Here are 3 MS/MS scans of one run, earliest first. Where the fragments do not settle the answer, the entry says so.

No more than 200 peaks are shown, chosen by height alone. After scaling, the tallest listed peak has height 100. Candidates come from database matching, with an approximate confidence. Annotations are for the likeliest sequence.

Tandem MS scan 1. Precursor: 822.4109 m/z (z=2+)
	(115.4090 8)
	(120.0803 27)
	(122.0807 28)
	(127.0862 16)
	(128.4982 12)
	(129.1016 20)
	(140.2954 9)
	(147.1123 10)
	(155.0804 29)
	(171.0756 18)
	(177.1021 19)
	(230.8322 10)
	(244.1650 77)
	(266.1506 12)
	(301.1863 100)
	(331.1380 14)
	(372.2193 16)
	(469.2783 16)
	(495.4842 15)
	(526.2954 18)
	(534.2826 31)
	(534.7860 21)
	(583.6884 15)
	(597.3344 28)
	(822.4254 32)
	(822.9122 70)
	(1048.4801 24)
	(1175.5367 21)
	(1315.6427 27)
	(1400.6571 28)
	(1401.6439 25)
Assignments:
- y1 +K, 147.1123
- y2 +P, 244.1650
- y3 +G, 301.1863
- y4 +A, 372.2193
- y5 +P, 469.2783
- y6 +G, 526.2954
- b13, 1175.5367
- b16 +PAG, 1400.6571
- y1-H2O, 129.1016
- int(GP-CO), 127.0862
- int(GP), 155.0804
- b16 iso1, 1401.6439
Call: GSKGESGVDGLMGPAGPK
Estimated confidence: strong, 90%
Close rivals: n/a

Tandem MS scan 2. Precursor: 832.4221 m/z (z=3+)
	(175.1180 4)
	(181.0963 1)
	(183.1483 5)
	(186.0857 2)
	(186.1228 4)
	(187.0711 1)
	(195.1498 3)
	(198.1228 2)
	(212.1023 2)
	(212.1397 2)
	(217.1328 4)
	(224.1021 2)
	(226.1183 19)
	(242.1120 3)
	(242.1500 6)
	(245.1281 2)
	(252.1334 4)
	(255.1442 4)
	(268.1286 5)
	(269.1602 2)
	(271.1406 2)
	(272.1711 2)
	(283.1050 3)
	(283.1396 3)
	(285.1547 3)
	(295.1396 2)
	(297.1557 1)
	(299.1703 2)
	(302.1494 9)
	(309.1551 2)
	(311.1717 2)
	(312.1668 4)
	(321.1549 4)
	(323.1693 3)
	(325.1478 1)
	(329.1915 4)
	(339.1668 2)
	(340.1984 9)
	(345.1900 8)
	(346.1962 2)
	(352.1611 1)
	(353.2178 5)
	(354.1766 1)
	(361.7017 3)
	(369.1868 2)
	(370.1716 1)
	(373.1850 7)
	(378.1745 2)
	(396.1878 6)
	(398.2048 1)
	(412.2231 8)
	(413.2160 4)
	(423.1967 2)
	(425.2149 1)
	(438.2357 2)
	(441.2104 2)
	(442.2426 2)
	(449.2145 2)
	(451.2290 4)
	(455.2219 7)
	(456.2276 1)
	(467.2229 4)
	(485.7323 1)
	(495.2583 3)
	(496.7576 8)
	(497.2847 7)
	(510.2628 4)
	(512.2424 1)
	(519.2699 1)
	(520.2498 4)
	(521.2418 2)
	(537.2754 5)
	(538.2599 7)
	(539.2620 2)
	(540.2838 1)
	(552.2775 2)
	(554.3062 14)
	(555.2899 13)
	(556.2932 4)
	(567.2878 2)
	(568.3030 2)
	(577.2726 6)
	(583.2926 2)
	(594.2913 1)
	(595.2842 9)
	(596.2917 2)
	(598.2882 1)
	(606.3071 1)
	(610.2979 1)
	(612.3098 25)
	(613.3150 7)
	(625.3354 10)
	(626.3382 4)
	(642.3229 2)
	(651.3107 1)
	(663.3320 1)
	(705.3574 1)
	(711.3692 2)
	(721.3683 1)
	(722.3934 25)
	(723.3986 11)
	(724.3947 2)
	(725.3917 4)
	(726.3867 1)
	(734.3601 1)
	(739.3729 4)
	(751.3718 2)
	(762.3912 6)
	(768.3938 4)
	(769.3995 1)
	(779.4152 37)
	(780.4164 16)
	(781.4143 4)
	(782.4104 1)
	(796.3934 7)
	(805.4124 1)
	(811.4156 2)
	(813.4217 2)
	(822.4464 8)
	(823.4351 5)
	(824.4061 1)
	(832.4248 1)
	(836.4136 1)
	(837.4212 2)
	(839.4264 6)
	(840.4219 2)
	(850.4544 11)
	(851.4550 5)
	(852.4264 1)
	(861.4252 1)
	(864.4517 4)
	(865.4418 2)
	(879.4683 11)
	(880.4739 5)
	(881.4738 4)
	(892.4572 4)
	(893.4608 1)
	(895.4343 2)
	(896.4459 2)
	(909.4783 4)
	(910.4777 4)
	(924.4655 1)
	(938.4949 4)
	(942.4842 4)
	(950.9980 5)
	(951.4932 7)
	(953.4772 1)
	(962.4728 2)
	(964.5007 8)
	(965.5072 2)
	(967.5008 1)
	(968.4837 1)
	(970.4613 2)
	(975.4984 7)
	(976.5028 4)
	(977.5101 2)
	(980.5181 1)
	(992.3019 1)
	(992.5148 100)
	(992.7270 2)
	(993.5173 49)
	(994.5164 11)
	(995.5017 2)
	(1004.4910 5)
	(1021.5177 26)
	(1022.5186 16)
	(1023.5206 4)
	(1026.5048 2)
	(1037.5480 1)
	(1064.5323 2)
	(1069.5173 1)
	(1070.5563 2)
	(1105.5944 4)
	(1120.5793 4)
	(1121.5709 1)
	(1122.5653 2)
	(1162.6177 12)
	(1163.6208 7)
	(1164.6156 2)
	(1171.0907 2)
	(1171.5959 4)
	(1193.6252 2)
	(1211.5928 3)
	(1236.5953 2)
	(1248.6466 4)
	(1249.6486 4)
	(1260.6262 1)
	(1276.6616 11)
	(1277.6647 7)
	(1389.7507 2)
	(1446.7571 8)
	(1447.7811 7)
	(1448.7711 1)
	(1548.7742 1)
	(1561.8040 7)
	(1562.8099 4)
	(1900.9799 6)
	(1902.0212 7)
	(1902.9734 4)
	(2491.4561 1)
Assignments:
- y1 +R, 175.1180
- y2 +P, 272.1711
- y3 +G, 329.1915
- y5 +PE, 555.2899
- y6 +G, 612.3098
- y8 +WP, 895.4343
- y11 +PIG, 1162.6177
- b2 +KG, 186.1228
- b7, 722.3934
- b7++, 361.7017
- b8 +G, 779.4152
- b13, 1276.6616
- b19++, 942.4842
- y2-NH3, 255.1442
- y3-NH3, 312.1668
- y4-NH3, 441.2104
- y5-H2O, 537.2754
- y5-NH3, 538.2599
- y6-H2O, 594.2913
- y6-NH3, 595.2842
- b4-NH3, 438.2357
- b5-NH3, 495.2583
- b7-NH3, 705.3574
- b8-NH3, 762.3912
- b20-NH3++, 962.4728
- a13, 1248.6466
- precursor+++, 832.4248
- int(EG), 187.0711
- int(PGP), 252.1334
- int(P[+15.9949]GP), 268.1286
- int(GVPG), 311.1717
- int(GPP[+15.9949]G), 325.1478
- y5-NH3 iso1, 539.2620
- y5 iso1, 556.2932
- y6-NH3 iso1, 596.2917
- y6 iso1, 613.3150
- b7 iso1, 723.3986
- b7 iso2, 724.3947
- b8 iso1, 780.4164
- b8 iso2, 781.4143
- b8 iso3, 782.4104
- y8 iso1, 896.4459
- y11 iso1, 1163.6208
- y11 iso2, 1164.6156
- a13 iso1, 1249.6486
- b13 iso1, 1277.6647
Call: KGRP[+15.9949]GPP[+15.9949]GVPGM[+15.9949]PGPIGWPGPEGPR
Estimated confidence: very weak, 25%
Close rivals: KGRP[+15.9949]GP[+15.9949]PGVPGMP[+15.9949]GPIGWPGPEGPR - very weak, 20%; KGRP[+15.9949]GP[+15.9949]PGVP[+15.9949]GMPGPIGWPGPEGPR - very weak, 15%; KGRP[+15.9949]GP[+15.9949]PGVPGM[+15.9949]PGPIGWPGPEGPR - very weak, 5%
These differ only in where the modification sits.

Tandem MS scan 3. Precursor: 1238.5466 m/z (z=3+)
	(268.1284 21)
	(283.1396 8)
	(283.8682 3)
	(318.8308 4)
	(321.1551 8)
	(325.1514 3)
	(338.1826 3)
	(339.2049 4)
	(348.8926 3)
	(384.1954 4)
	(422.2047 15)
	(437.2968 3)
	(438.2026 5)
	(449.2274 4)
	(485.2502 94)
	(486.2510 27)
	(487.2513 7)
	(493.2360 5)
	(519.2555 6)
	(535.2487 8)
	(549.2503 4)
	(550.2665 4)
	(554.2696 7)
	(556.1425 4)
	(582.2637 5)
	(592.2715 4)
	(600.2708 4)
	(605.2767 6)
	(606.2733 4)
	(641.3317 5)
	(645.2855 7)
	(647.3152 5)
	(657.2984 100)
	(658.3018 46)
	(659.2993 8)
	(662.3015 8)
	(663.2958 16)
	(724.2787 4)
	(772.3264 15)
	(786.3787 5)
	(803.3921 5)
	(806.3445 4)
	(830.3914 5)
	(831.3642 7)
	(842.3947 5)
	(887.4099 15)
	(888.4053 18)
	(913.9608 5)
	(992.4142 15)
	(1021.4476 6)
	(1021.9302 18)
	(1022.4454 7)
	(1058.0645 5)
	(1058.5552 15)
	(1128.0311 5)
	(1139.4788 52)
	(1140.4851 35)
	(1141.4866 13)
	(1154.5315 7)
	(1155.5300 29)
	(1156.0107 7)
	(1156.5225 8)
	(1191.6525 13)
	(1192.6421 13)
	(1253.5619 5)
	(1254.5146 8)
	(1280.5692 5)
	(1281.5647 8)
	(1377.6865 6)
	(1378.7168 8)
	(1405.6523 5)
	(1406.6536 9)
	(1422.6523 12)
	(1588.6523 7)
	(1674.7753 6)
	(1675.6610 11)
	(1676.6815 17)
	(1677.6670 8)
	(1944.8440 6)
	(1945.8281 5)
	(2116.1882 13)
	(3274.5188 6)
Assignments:
- y2 +YR, 338.1826
- y3 +F, 485.2502
- y4 +D, 600.2708
- y5 +G, 657.2984
- y6 +D, 772.3264
- y8 +GY, 992.4142
- y9 +F, 1139.4788
- y10 +D, 1254.5146
- y14, 1588.6523
- y15 +S, 1675.6610
- y19++, 1021.4476
- y25++, 1280.5692
- b3 +GPQ, 283.1396
- b6 +GHQ, 605.2767
- b7 +G, 662.3015
- b9 +PA, 830.3914
- b10 +G, 887.4099
- b12++ +PP[+15.9949], 549.2503
- b13 +G, 1154.5315
- b16 +PPG, 1405.6523
- y2-NH3, 321.1551
- y4-H2O, 582.2637
- int(GPP[+15.9949]), 268.1284
- int(GPP[+15.9949]G), 325.1514
- int(P[+15.9949]GPPG), 422.2047
- int(PAGPP[+15.9949]G), 493.2360
- int(PP[+15.9949]GPPG), 519.2555
- int(P[+15.9949]GPPGP[+15.9949]), 535.2487
- y3 iso1, 486.2510
- y3 iso2, 487.2513
- b6 iso1, 606.2733
- y5 iso1, 658.3018
- y5 iso2, 659.2993
- y9 iso1, 1140.4851
- y9 iso2, 1141.4866
- y15 iso1, 1676.6815
- y15 iso2, 1677.6670
Call: GPQGHQGPAGPP[+15.9949]GPPGP[+15.9949]PGPP[+15.9949]GVSGGGYDFGYDGDFYR
Estimated confidence: very weak, 35%
Close rivals: GPQGHQGPAGP[+15.9949]PGPPGPP[+15.9949]GPP[+15.9949]GVSGGGYDFGYDGDFYR - very weak, 35%
These differ only in where the modification sits.

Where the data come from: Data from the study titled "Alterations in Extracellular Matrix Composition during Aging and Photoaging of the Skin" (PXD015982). The origin of the sample is Homo sapiens. The study examines how intrinsic aging and photoaging change the proteomic composition of the human dermal extracellular matrix. Skin from six donors in two groups (likely young and aged) was sampled at the hip, the inner arm (sun-protected) and the forearm (sun-exposed). Each sample was split into sequential cellular, soluble ECM and insoluble ECM fractions, which were analysed separately. Sample details: material: skin, hip; extract: insoluble ECM fraction (CNBr digest). Protease for the digest: trypsin. Fragmentation was carried out by HCD, with LTQ Orbitrap Velos as the instrument.